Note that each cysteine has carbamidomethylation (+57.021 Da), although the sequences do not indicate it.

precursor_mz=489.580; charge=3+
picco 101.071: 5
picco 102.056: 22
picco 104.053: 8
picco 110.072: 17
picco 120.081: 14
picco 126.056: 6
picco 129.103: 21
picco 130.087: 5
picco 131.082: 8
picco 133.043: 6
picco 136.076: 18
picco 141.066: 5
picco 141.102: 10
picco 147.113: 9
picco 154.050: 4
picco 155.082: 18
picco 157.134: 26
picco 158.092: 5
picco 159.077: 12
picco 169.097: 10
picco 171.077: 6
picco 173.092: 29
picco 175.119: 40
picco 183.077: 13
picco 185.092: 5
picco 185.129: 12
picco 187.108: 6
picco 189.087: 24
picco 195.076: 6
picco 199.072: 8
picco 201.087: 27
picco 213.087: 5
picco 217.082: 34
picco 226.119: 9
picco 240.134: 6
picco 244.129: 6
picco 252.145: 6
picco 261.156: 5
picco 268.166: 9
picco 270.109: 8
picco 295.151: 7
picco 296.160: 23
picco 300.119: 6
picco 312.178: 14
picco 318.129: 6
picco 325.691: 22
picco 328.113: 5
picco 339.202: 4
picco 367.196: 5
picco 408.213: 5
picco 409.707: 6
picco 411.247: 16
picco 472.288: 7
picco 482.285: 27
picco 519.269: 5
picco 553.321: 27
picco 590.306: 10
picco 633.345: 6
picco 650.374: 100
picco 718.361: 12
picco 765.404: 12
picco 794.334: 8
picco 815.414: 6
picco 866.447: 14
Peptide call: EALASETDPAAVHR
Est. probability: 99%
Mods: none
Chemical formula: C61H99N19O23
Theoretical neutral mass: 1465.7161 Da
Explained intensity: 72%
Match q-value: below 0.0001
Stretches of unproven order: E1-A2, L3-E6
Ions assigned:
picco 101.071: 5 n/a
picco 102.056: 22 a1
picco 104.053: 8 n/a
picco 110.072: 17 imm(H)
picco 120.081: 14 n/a
picco 126.056: 6 n/a
picco 129.103: 21 n/a
picco 130.087: 5 n/a
picco 131.082: 8 internal AS-CO
picco 133.043: 6 n/a
picco 136.076: 18 n/a
picco 141.066: 5 internal AS-H2O
picco 141.102: 10 internal PA-CO
picco 147.113: 9 n/a
picco 154.050: 4 n/a
picco 155.082: 18 n/a
picco 157.134: 26 internal AL-CO
picco 158.092: 5 y1-NH3
picco 159.077: 12 internal AS
picco 169.097: 10 internal PA
picco 171.077: 6 n/a
picco 173.092: 29 a2
picco 175.119: 40 y1
picco 183.077: 13 b2-H2O
picco 185.092: 5 internal DP-CO
picco 185.129: 12 internal AL
picco 187.108: 6 n/a
picco 189.087: 24 internal SE-CO
picco 195.076: 6 n/a
picco 199.072: 8 internal SE-H2O
picco 201.087: 27 b2
picco 213.087: 5 internal DP
picco 217.082: 34 internal SE
picco 226.119: 9 n/a
picco 240.134: 6 internal PAA
picco 244.129: 6 n/a
picco 252.145: 6 n/a
picco 261.156: 5 n/a
picco 268.166: 9 n/a
picco 270.109: 8 n/a
picco 295.151: 7 y2-NH3
picco 296.160: 23 b3-H2O
picco 300.119: 6 internal SET-H2O
picco 312.178: 14 y2
picco 318.129: 6 internal SET
picco 325.691: 22 y6++
picco 328.113: 5 n/a
picco 339.202: 4 internal PAAV
picco 367.196: 5 b4-H2O
picco 408.213: 5 n/a
picco 409.707: 6 n/a
picco 411.247: 16 y3
picco 472.288: 7 n/a
picco 482.285: 27 y4
picco 519.269: 5 n/a
picco 553.321: 27 y5
picco 590.306: 10 n/a
picco 633.345: 6 y6-NH3
picco 650.374: 100 y6
picco 718.361: 12 n/a
picco 765.404: 12 y7
picco 794.334: 8 n/a
picco 815.414: 6 n/a
picco 866.447: 14 y8

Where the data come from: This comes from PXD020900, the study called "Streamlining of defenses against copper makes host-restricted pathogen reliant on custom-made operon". Species of origin: Bordetella bronchiseptica. Conditions of this sample: material: cells; medium: Stainer-Scholte medium. Peptides were produced with trypsin as the protease. The instrument was Q Exactive.